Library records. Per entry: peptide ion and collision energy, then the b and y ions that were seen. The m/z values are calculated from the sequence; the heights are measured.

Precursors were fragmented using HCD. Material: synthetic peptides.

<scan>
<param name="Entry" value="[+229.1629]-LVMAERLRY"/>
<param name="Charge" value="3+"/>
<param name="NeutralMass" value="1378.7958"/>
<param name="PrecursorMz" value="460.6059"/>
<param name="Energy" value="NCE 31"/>
<masses>442.323 573.363 343.254 304.187 644.400 451.266 773.443 519.282 465.276 521.818 182.081 338.182 469.747</masses>
<heights>100.0 48.0 32.0 29.0 24.0 20.0 18.0 16.0 15.0 8.0 6.0 6.0 5.0</heights>
<annotation>"b2" "b3" "b1" "y4++" "b4" "y3" "b5" "y8++" "b6++" "b7++" "y1" "y2" "y7++"</annotation>
</scan>

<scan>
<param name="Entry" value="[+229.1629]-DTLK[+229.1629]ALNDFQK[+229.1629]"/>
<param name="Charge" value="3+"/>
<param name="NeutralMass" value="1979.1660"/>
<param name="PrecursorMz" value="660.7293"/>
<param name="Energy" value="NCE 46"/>
<masses>345.197 446.245 376.276 559.329 665.393 458.797 504.334 494.316 880.473 766.430 1064.594 916.587 607.879 993.557 550.858 987.624 1329.778 738.927 497.282 818.495 711.429</masses>
<heights>100.0 91.0 87.0 67.0 66.0 57.0 40.0 39.0 26.0 23.0 23.0 22.0 19.0 17.0 13.0 10.0 9.0 4.0 3.0 3.0 2.0</heights>
<annotation>"b1" "b2" "y1" "b3" "b8++" "b4++" "y2" "b5++" "y5" "y4" "y7" "b4" "b7++" "y6" "b6++" "b5" "b8" "b9++" "y6++" "y10++" "y8++"</annotation>
</scan>

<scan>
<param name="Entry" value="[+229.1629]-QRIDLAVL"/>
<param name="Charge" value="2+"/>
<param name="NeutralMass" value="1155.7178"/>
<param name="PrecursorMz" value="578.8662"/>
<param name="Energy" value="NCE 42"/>
<masses>371.724 463.785 428.266 742.441 926.562 513.319 855.525 132.102 231.170 358.229 514.330</masses>
<heights>100.0 32.0 21.0 10.0 8.0 7.0 6.0 5.0 5.0 2.0 2.0</heights>
<annotation>"b4++" "b6++" "b5++" "b4" "b6" "b7++" "b5" "y1" "y2" "b1" "b2"</annotation>
</scan>

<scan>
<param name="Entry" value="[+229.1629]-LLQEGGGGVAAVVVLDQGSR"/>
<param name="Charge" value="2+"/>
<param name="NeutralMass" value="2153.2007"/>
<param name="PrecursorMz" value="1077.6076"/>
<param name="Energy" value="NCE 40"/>
<masses>447.231 343.254 456.338 584.397 941.525 1441.776 1182.668 713.440 1040.594 1111.631 175.119 1570.818 1281.736 1811.961 1114.621 562.258 774.410 873.479 1698.877 675.342 770.461 884.504 1043.584 1384.754 319.172 827.482 1380.805 972.547 1327.733 1270.711 1213.690 1707.984 262.151 1479.873</masses>
<heights>100.0 63.0 37.0 29.0 26.0 24.0 19.0 17.0 16.0 15.0 14.0 13.0 11.0 11.0 10.0 8.0 8.0 8.0 8.0 7.0 7.0 7.0 7.0 7.0 6.0 6.0 6.0 5.0 5.0 4.0 3.0 3.0 2.0 2.0</heights>
<annotation>"y4" "b1" "b2" "b3" "b8" "y16" "b11" "b4" "b9" "b10" "y1" "y17" "b12" "y19" "y11" "y5" "y7" "y8" "y18" "y6" "b5" "b7" "y10" "y15" "y3" "b6" "b13" "y9" "y14" "y13" "y12" "b16" "y2" "b14"</annotation>
</scan>

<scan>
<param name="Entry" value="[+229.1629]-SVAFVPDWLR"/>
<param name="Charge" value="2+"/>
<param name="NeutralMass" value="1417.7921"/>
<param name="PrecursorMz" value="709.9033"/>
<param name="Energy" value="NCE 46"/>
<masses>487.308 175.119 634.376 474.282 317.202 416.271 733.445 288.203 686.362 945.524 785.430 1003.536 589.309 932.499 1102.604</masses>
<heights>100.0 81.0 67.0 66.0 57.0 46.0 16.0 11.0 9.0 6.0 3.0 3.0 2.0 2.0 1.0</heights>
<annotation>"b3" "y1" "b4" "y3" "b1" "b2" "b5" "y2" "y5" "b7" "y6" "y8" "y4" "y7" "y9"</annotation>
</scan>

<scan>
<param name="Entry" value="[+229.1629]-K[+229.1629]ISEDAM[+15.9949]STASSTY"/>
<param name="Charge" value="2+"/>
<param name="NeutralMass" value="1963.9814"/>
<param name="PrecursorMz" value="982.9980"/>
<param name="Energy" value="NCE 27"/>
<masses>798.421 754.905 719.387 841.937 892.461 1031.614 668.863 283.129 625.347 587.428 700.512 1102.651 1249.686 934.382 528.230 916.587 182.081 716.310 1336.718 1437.766 370.161 629.278 1508.803 457.193 787.544 863.345 1595.835</masses>
<heights>100.0 96.0 45.0 45.0 45.0 24.0 16.0 15.0 14.0 10.0 8.0 8.0 8.0 7.0 6.0 6.0 5.0 5.0 5.0 5.0 4.0 4.0 4.0 3.0 2.0 2.0 2.0</heights>
<annotation>"b11++" "b10++" "b9++" "b12++" "b13++" "b5" "b8++" "y2" "b7++" "b1" "b2" "b6" "b7" "y9" "y5" "b4" "y1" "y7" "b8" "b9" "y3" "y6" "b10" "y4" "b3" "y8" "b11"</annotation>
</scan>

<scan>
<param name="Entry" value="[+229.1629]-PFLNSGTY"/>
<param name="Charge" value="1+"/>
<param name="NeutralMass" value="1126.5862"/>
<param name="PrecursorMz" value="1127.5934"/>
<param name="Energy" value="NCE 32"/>
<masses>474.291 701.418 587.375 788.450 946.520 845.472 327.223</masses>
<heights>100.0 91.0 87.0 36.0 36.0 34.0 4.0</heights>
<annotation>"b2" "b4" "b3" "b5" "b7" "b6" "b1"</annotation>
</scan>

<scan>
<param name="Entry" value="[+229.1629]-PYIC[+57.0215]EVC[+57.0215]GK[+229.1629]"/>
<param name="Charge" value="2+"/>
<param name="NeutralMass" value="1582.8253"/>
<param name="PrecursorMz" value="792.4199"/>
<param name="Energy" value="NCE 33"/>
<masses>376.276 490.286 981.469 593.328 603.370 692.396 892.444 433.297 821.439 763.401 991.512 1094.554 1151.543 1257.617 327.223 1208.564</masses>
<heights>100.0 86.0 72.0 69.0 67.0 55.0 44.0 43.0 40.0 28.0 28.0 24.0 13.0 10.0 6.0 5.0</heights>
<annotation>"y1" "b2" "y6" "y3" "b3" "y4" "b5" "y2" "y5" "b4" "b6" "y7" "b7" "y8" "b1" "b8"</annotation>
</scan>

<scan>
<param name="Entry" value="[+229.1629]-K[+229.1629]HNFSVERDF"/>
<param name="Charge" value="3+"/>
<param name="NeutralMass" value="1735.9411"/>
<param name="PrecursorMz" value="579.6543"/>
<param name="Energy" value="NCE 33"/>
<masses>166.086 419.769 650.874 362.747 536.819 586.353 493.303 294.218 752.357 899.426 1013.469 437.214 587.428 575.767 281.113 665.325 1150.528</masses>
<heights>100.0 75.8 68.9 62.1 51.7 51.7 48.3 37.9 34.5 27.6 27.6 24.1 24.1 17.2 13.8 13.8 10.3</heights>
<annotation>"y1" "b3++" "b7++" "b2++" "b5++" "b6++" "b4++" "b1++" "y6" "y7" "y8" "y3" "b1" "y9++" "y2" "y5" "y9"</annotation>
</scan>

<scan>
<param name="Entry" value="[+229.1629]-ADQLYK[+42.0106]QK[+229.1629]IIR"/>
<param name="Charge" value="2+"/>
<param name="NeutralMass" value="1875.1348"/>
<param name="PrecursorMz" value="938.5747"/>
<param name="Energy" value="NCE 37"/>
<masses>416.234 544.293 175.119 657.377 738.435 301.207 1460.915 820.440 730.961 1219.772 1056.709 851.519 886.604 990.546 1118.604 794.977 1332.856 1575.942 758.545 401.287 288.203 610.390</masses>
<heights>100.0 50.0 41.0 33.0 31.0 29.0 26.0 21.0 17.0 17.0 14.0 13.0 12.0 11.0 11.0 10.0 10.0 9.0 8.0 7.0 5.0 4.0</heights>
<annotation>"b2" "b3" "y1" "b4" "b8++" "b1" "y9" "b5" "y9++" "y7" "y6" "b10++" "y5" "b6" "b7" "b9++" "y8" "y10" "y4" "y3" "y2" "y7++"</annotation>
</scan>

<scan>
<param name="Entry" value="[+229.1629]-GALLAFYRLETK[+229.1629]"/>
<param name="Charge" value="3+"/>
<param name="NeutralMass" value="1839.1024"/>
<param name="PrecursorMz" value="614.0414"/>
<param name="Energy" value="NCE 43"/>
<masses>655.434 584.397 471.313 477.323 120.081 358.229 606.366 376.276 719.450 802.502 741.948 287.192 561.337 682.400 628.864 685.406 519.811 777.466 965.566 593.345 438.279 1256.720 732.924 1185.683</masses>
<heights>100.0 85.0 83.0 62.0 61.0 51.0 47.0 43.0 39.0 37.0 27.0 26.0 16.0 10.0 9.0 9.0 6.0 6.0 6.0 5.0 4.0 4.0 2.0 2.0</heights>
<annotation>"b5" "b4" "b3" "y2" "imm(F)" "b2" "y3" "y1" "y4" "b6" "y10++" "b1" "b8++" "b10++" "y8++" "y9++" "y6++" "y11++" "b7" "y7++" "y5++" "y8" "b11++" "y7"</annotation>
</scan>

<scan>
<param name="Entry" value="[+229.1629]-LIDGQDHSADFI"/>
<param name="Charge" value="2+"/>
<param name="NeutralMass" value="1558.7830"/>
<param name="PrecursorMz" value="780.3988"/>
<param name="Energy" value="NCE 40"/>
<masses>871.472 571.365 343.254 504.769 641.317 548.285 456.338 756.445 628.387 583.804 279.170 132.102 689.325 1008.531</masses>
<heights>100.0 66.0 39.0 39.0 33.0 24.0 22.0 21.0 16.0 6.0 5.0 1.0 1.0 1.0</heights>
<annotation>"b6" "b3" "b1" "b7++" "b10++" "b8++" "b2" "b5" "b4" "b9++" "y2" "y1" "y6" "b7"</annotation>
</scan>